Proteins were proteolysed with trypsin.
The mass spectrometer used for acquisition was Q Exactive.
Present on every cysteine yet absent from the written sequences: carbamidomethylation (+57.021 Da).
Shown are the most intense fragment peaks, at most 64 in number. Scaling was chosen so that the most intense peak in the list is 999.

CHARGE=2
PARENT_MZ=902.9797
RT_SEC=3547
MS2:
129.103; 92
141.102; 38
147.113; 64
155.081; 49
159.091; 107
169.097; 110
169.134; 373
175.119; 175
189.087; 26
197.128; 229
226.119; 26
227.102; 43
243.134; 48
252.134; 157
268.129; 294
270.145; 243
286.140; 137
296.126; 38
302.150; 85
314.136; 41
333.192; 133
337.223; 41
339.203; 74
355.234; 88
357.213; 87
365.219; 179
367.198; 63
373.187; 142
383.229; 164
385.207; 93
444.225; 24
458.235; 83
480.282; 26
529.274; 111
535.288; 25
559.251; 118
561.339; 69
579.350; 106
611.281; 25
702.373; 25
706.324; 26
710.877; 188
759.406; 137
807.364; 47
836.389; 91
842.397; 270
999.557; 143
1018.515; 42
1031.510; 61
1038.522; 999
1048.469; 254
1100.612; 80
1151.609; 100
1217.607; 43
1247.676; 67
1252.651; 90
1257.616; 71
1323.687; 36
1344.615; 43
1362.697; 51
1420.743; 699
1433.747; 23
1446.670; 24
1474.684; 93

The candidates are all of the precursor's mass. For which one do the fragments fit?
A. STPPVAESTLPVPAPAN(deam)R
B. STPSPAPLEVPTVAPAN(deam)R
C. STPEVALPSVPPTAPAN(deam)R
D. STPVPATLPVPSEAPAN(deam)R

Answer: D
Count of matched b and y ions: 7 for A, 5 for B, 5 for C and 13 for D.

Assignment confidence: 95%
Annotation:
141.102	internal-PA-CO
169.097	internal-PA
169.134	internal-PV-CO
175.119	y_1
189.087	b_2
197.128	internal-PV
252.134	internal-PAT-H2O
268.129	b_3-H2O
270.145	internal-PAT
286.140	b_3
296.126	internal-PSE-H2O
314.136	internal-PSE
357.213	a_4
365.219	internal-PVPA
367.198	b_4-H2O
383.229	internal-PATL
385.207	b_4
458.235	y_4
480.282	internal-PATLP
529.274	y_5
535.288	b_6-H2O
579.350	internal-PVPATL
702.373	y_14-NH3^2
710.877	y_14^2
842.397	y_8
1038.522	y_10
1151.609	y_11
1252.651	y_12
1323.687	y_13
1420.743	y_14